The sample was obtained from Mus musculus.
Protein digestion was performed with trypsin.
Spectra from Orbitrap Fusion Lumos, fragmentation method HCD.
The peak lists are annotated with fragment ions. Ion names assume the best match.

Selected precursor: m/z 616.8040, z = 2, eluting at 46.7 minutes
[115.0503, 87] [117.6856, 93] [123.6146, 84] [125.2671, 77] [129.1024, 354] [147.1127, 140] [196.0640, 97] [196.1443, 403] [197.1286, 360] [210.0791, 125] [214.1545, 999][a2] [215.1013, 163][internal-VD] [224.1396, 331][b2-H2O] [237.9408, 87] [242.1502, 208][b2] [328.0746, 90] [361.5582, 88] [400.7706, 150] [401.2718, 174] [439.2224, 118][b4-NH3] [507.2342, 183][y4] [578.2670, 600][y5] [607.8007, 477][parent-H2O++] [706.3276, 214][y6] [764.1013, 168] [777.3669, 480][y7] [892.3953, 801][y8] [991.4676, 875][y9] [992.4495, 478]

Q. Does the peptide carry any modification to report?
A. Yes. Present: carbamidomethylation on C9.

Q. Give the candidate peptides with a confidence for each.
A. QIVDAQAAC[+57.0215]TR
Confidence: high, 99%

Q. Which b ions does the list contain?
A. b2.

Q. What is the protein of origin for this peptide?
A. Protein PML (Pml, Q60953), residues 126 to 136.